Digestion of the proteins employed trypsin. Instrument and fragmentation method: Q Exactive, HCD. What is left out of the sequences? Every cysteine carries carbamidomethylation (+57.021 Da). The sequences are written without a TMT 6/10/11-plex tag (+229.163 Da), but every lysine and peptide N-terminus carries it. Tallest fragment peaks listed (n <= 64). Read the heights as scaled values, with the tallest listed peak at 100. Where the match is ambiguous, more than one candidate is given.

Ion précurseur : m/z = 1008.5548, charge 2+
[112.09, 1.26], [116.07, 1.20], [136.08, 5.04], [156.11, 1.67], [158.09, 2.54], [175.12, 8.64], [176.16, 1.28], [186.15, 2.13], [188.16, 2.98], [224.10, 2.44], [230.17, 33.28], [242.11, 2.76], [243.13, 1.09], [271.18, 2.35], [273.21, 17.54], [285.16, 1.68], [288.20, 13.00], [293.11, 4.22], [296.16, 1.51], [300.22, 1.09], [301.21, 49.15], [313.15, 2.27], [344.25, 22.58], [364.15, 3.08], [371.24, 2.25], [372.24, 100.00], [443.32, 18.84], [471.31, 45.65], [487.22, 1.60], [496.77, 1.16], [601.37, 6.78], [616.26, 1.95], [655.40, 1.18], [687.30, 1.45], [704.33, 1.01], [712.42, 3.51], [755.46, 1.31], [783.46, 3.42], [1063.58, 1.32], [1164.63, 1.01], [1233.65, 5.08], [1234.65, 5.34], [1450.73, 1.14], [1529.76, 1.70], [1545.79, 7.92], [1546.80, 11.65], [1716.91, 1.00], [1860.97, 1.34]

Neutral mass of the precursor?
2015.095 Da [(m/z − 1.00728) × 2].

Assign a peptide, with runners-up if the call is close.
AAVPSGAS[Dehydrated]TGIYEALELR (prob. 90%)

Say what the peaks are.
372.24	b2
301.21	b1
471.31	b3
230.17	cleaved tag
344.25	a2
443.32	a3
273.21	a1
288.20	y2
1546.80	y15 M+1
175.12	y1
1545.79	y15
601.37	y5
1234.65	y11 M+1
1233.65	y11
136.08	Y immonium
293.11	internal-YE
712.42	b6
783.46	b7
364.15	internal-YEA
242.11	internal-PSG
158.09	y1-NH3
224.10	internal-PSG-H2O
271.18	y2-NH3
313.15	internal-PSGA
1063.58	y9
755.46	a7
112.09	R-NH3 immonium
655.40	b5
243.13	internal-LE
1164.63	y10

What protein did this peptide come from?
Gamma-enolase (Eno2, P17183), residues 33 to 50; it is shared, with other genes numbering 3.

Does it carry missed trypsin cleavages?
No site was missed.

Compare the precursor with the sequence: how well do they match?
The expected m/z is 1008.5518, making the error +3.0 ppm.

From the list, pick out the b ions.
b1, b2, b3, b5, b6 and b7.